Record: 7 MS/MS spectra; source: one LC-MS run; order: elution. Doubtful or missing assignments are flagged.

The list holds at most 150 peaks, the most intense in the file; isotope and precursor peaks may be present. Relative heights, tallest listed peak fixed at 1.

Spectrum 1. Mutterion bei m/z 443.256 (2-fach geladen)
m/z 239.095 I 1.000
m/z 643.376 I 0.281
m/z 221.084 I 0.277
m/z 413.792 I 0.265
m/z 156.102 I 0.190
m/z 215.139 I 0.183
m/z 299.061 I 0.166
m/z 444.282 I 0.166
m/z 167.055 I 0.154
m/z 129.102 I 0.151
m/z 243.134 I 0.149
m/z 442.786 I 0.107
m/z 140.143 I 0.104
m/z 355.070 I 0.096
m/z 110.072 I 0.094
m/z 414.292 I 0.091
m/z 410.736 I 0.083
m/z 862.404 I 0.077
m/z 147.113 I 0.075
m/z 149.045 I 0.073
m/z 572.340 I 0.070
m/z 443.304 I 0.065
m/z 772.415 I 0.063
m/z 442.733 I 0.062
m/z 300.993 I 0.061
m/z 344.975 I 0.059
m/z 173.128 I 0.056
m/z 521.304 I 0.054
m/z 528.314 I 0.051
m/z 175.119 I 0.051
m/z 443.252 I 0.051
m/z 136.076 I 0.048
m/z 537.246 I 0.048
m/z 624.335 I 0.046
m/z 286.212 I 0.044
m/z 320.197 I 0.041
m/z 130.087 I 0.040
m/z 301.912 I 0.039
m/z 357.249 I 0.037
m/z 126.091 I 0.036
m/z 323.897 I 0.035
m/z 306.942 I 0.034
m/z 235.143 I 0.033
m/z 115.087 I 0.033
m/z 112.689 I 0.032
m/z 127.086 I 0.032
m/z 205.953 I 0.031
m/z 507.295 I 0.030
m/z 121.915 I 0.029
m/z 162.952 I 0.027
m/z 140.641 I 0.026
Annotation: [(147.113, "y1 +K"), (572.340, "y5"), (643.376, "y6 +A"), (772.415, "y7 +E"), (243.134, "b2 +LE"), (129.102, "y1-H2O"), (130.087, "y1-NH3"), (215.139, "a2"), (443.252, "p++")]
Suggested sequence: LEAGAPK(+72.02)K (0.85); something else (0.15)
Modifications: lactylation on K7 | Chemical formula: C39H68N10O13 | Explained intensity: 21% | Bond coverage: 4 of 7 | Stretches of unproven order: G4-K7

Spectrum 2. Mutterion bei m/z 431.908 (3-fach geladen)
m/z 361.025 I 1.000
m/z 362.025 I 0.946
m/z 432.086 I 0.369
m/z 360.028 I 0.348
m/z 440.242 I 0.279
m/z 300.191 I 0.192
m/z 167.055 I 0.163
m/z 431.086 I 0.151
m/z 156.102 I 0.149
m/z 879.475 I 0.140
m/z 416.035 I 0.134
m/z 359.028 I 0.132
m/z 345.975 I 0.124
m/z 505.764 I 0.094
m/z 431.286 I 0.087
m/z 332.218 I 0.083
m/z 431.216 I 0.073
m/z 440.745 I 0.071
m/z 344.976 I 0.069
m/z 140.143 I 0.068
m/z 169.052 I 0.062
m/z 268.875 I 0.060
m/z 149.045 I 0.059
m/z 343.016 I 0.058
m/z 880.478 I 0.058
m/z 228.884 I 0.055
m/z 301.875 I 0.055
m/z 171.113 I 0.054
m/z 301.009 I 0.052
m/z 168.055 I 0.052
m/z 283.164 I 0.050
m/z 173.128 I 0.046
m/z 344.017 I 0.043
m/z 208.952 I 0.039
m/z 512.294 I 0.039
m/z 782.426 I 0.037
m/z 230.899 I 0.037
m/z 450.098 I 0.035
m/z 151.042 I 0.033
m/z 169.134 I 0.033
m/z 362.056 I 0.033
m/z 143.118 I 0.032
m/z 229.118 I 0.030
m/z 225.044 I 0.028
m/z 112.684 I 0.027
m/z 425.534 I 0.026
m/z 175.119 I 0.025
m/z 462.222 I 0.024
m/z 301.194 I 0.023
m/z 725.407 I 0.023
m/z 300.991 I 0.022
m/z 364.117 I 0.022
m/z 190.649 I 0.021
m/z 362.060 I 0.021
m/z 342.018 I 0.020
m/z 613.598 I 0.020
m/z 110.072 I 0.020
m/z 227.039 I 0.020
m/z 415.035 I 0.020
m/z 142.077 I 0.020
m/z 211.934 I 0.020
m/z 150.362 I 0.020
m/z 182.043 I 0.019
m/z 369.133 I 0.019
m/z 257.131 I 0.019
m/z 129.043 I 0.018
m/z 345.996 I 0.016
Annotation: [(175.119, "y1 +R"), (725.407, "y5"), (879.475, "y7 +PG"), (440.242, "y7++"), (505.764, "y8++ +M"), (171.113, "b2 +IG"), (512.294, "b5 +IMP"), (782.426, "b8 +GNV"), (143.118, "a2"), (110.072, "imm(H)"), (440.745, "y7++ isotope"), (880.478, "y7 isotope")]
Suggested sequence: IGIMPGNVHK(+72.02)R (0.85); something else (0.15)
Modifications: lactylation on K10 | Chemical formula: C56H96N18O15S | Explained intensity: 14% | Bond coverage: 7 of 10 | Stretches of unproven order: I1-G2, N7-V8, H9-K10

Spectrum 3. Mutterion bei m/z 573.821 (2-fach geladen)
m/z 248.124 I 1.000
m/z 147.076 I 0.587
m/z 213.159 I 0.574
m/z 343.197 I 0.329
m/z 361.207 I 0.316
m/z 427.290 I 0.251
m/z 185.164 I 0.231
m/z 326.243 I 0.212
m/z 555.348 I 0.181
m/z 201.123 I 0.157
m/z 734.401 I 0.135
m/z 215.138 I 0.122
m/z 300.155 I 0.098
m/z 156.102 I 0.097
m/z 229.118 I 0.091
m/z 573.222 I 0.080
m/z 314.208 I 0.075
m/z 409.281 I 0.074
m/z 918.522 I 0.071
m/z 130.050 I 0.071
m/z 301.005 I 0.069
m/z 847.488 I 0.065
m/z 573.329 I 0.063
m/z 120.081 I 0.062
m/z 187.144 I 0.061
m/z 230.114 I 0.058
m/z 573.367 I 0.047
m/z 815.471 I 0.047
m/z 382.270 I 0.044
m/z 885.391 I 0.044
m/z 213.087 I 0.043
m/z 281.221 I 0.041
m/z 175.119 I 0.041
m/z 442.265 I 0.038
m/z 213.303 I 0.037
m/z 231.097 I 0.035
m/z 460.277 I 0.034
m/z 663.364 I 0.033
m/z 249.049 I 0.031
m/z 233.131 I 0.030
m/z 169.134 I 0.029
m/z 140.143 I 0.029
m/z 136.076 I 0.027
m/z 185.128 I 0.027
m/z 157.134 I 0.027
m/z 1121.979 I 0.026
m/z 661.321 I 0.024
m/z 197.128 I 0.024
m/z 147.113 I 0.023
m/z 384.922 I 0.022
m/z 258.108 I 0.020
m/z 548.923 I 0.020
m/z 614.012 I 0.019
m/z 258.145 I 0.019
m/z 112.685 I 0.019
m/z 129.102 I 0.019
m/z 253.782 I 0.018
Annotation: [(147.113, "y1 +K"), (663.364, "y5"), (734.401, "y6 +A"), (847.488, "y7 +I"), (918.522, "y8 +A"), (229.118, "b2 +DI"), (300.155, "b3 +A"), (129.102, "y1-H2O"), (201.123, "a2")]
Suggested sequence: DIAIATK(+72.02)NTK (0.40); something else (0.60)

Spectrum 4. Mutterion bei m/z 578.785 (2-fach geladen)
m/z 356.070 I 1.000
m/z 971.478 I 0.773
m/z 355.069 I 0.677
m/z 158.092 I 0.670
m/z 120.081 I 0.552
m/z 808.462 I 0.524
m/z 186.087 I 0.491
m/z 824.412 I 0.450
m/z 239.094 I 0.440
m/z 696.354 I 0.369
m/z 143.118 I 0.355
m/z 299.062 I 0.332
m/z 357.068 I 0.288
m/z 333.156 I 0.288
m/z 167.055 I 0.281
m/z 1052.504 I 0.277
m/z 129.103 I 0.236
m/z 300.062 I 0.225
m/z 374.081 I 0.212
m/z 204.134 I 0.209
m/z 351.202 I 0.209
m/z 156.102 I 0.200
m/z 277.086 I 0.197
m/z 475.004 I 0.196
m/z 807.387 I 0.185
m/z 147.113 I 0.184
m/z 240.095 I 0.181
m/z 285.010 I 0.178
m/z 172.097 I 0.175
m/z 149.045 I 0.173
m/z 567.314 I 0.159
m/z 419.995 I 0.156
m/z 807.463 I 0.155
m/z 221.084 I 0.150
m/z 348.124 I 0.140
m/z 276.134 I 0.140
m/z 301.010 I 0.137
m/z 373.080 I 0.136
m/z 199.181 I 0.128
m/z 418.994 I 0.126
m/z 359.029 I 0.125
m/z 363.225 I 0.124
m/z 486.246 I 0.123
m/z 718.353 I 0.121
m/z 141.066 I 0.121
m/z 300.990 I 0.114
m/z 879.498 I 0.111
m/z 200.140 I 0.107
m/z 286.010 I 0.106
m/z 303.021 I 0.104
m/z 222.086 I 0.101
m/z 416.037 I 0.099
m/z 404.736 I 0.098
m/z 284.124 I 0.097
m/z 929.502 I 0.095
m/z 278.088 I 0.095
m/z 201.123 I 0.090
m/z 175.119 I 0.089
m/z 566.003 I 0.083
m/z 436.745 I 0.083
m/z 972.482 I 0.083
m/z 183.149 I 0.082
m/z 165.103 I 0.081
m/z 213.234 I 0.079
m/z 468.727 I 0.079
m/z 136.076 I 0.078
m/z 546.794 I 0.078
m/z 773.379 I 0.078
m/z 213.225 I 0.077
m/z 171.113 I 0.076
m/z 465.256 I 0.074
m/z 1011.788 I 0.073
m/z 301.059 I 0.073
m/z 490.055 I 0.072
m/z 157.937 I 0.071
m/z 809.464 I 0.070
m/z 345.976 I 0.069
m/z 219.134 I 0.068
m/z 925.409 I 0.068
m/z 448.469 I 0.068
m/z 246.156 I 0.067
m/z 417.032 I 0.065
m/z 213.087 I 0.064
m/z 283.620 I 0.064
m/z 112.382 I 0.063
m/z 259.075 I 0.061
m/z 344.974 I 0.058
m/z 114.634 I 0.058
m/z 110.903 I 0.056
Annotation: [(147.113, "y1 +K"), (204.134, "y2 +G"), (567.314, "y4 +K(+72.02)Y"), (696.354, "y5 +E"), (824.412, "y6 +Q"), (971.478, "y7 +F"), (486.246, "y7++"), (186.087, "b2 +NA"), (333.156, "b3 +F"), (129.103, "y1-H2O"), (807.387, "y6-NH3"), (158.092, "a2"), (120.081, "imm(F)"), (136.076, "imm(Y)"), (972.482, "y7 isotope")]
Suggested sequence: NAFQEK(+72.02)YGK (0.85); something else (0.15)
Modifications: lactylation on K6 | Chemical formula: C52H77N13O17 | Explained intensity: 30% | Bond coverage: 6 of 8 | Stretches of unproven order: N1-A2, K6-Y7

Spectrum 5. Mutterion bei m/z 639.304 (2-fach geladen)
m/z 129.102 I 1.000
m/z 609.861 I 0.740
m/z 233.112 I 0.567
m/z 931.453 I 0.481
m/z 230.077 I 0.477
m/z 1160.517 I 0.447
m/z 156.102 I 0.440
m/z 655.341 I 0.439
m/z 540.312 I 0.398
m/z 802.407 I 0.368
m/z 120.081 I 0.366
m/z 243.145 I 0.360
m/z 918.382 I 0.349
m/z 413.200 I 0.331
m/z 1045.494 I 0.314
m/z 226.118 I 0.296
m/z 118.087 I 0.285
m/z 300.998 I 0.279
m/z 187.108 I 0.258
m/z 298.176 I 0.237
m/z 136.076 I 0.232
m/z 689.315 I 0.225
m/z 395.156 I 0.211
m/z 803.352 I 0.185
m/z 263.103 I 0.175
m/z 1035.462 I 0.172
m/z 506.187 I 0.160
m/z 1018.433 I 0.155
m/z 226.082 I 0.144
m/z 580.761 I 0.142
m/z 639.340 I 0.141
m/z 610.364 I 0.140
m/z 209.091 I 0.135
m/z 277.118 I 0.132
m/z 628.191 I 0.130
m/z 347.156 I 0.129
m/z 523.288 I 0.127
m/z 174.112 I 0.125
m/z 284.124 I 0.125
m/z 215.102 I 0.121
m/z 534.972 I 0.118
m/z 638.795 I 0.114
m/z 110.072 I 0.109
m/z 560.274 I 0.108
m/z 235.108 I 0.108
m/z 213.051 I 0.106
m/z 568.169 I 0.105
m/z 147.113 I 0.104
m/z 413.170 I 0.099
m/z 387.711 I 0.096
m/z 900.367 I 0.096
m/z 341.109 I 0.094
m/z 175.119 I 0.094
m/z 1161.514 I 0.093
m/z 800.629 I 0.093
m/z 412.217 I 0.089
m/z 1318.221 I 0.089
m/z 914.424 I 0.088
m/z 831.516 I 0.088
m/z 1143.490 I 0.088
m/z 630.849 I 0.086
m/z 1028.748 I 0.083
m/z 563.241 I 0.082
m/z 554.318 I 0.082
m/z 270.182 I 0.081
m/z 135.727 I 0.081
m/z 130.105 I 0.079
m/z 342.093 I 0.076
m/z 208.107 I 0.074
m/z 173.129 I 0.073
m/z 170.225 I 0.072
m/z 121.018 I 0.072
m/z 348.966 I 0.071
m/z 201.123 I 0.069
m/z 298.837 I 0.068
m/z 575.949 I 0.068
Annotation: [(118.087, "y1 +V"), (233.112, "y2 +D"), (347.156, "y3 +N"), (1035.462, "y8"), (243.145, "b2 +KN"), (540.312, "b4 +PK(+72.02)"), (655.341, "b5 +D"), (802.407, "b6 +F"), (931.453, "b7 +E"), (1045.494, "b8 +N"), (1160.517, "b9 +D"), (580.761, "b9++"), (215.102, "y2-H2O"), (1018.433, "y8-NH3"), (226.118, "b2-NH3"), (523.288, "b4-NH3"), (914.424, "b7-NH3"), (1143.490, "b9-NH3"), (412.217, "int. NPK(+72.02)"), (413.200, "int. PK(+72.02)D"), (506.187, "int. DFEN"), (560.274, "int. PK(+72.02)DF"), (689.315, "int. PK(+72.02)DFE"), (803.352, "int. PK(+72.02)DFEN"), (120.081, "imm(F)"), (1161.514, "b9 isotope")]
Suggested sequence: KNPK(+72.02)DFENDV (0.85); something else (0.15)
Modifications: lactylation on K4 | Chemical formula: C55H84N14O21 | Explained intensity: 44% | Bond coverage: 7 of 9 | Stretches of unproven order: K1-N2, P3-K4

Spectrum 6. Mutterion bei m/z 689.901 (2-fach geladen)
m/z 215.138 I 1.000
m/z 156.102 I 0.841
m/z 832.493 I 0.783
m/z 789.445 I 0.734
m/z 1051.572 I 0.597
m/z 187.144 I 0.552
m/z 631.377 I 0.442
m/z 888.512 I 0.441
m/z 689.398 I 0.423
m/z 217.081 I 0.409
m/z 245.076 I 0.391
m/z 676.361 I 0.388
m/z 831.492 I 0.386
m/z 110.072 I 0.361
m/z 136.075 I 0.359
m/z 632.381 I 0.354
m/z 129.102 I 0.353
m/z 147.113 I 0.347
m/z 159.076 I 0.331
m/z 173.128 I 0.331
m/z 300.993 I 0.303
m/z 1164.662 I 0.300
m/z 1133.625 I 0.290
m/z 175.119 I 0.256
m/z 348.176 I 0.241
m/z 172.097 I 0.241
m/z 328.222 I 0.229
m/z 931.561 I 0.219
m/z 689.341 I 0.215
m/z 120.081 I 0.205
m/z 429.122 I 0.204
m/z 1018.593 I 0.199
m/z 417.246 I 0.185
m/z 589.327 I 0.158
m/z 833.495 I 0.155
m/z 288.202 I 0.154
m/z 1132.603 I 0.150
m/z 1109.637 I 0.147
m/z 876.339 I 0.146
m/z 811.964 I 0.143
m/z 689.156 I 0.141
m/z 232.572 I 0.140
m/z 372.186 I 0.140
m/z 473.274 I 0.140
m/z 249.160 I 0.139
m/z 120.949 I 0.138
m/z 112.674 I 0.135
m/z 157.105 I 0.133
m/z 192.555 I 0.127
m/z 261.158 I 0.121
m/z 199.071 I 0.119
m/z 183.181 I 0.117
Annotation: [(147.113, "y1 +K"), (589.327, "y4 +K(+72.02)NQ"), (676.361, "y5 +S"), (789.445, "y6 +L"), (888.512, "y7 +V"), (1051.572, "y8 +Y"), (1164.662, "y9 +I"), (215.138, "b2 +TL"), (328.222, "b3 +I"), (129.102, "y1-H2O"), (372.186, "y3-NH3"), (473.274, "b4-H2O"), (187.144, "a2"), (136.075, "imm(Y)")]
Suggested sequence: TLIYVLSK(+72.02)NQK (0.90)
Modifications: lactylation on K8 | Chemical formula: C63H107N15O19 | Explained intensity: 37% | Bond coverage: 7 of 10 | Stretches of unproven order: T1-L2, K8-Q10

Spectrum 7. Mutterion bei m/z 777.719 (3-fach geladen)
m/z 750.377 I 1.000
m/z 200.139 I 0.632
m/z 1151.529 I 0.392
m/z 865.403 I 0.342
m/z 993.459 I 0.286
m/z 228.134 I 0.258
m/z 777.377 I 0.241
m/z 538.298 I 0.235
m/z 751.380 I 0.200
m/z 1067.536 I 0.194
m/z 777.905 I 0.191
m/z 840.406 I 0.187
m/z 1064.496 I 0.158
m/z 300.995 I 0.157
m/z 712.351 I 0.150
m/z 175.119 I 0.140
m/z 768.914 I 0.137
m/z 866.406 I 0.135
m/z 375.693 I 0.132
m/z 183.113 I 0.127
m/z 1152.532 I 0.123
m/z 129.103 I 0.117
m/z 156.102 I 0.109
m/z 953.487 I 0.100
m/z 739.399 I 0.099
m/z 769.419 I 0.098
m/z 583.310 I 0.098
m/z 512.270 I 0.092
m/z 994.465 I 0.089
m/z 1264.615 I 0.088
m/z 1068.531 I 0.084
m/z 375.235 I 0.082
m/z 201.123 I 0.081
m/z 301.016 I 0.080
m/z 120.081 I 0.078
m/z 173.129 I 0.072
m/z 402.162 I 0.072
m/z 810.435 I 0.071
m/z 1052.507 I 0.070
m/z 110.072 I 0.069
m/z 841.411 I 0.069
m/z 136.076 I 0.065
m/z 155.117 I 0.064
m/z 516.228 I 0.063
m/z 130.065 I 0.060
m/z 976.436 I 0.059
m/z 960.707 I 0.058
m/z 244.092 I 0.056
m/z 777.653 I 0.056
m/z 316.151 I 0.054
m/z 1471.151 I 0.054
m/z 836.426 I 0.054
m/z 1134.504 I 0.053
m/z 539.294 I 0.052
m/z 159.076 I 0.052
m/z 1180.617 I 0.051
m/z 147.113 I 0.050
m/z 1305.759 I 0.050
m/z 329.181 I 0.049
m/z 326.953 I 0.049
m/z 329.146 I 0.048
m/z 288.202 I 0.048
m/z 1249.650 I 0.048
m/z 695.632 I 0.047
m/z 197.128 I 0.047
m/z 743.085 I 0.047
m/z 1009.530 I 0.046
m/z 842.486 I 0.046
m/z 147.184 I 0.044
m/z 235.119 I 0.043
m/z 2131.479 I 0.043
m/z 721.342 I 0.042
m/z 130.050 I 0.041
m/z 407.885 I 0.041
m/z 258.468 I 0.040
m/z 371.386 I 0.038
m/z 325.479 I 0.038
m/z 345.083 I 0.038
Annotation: [(175.119, "y1 +R"), (288.202, "y2 +I"), (375.235, "y3 +S"), (538.298, "y4 +Y"), (750.377, "y6 +PD"), (375.693, "y6++"), (865.403, "y7 +D"), (993.459, "y8 +Q"), (1064.496, "y9 +A"), (1151.529, "y10 +S"), (1264.615, "y11 +I"), (1052.507, "y18++"), (228.134, "b2 +NL"), (739.399, "b6"), (810.435, "b7 +A"), (1067.536, "b9 +EQ"), (1180.617, "b10 +I"), (976.436, "y8-NH3"), (1134.504, "y10-NH3"), (1249.650, "b11-H2O"), (200.139, "a2"), (159.076, "int. SA"), (173.129, "int. IS-CO"), (183.113, "int. IS-H2O"), (197.128, "int. PV"), (201.123, "int. IS"), (244.092, "int. QD"), (316.151, "int. DK(+72.02)"), (329.146, "int. AEQ"), (329.181, "int. QIS"), (402.162, "int. SAQD"), (512.270, "int. PVDK(+72.02)"), (516.228, "int. DK(+72.02)AE"), (583.310, "int. PVDK(+72.02)A"), (712.351, "int. PVDK(+72.02)AE"), (136.076, "imm(Y)"), (751.380, "y6 isotope"), (866.406, "y7 isotope"), (994.465, "y8 isotope"), (1068.531, "b9 isotope"), (1152.532, "y10 isotope")]
Suggested sequence: NLPVDK(+72.02)AEQISAQDPDYSIR (0.90)
Modifications: lactylation on K6 | Chemical formula: C100H159N27O37 | Explained intensity: 69% | Bond coverage: 13 of 19 | Stretches of unproven order: N1-L2, P3-K6, E8-Q9, P15-D16

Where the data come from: This one is from Frankliniella sp. BIOUG14947-G11. Experimental condition: material: whole insect; extract: anti-lactyllysine immunoaffinity enrichment. The digest was prepared with trypsin. The measurements used Q Exactive HF as the mass spectrometer and HCD for fragmentation.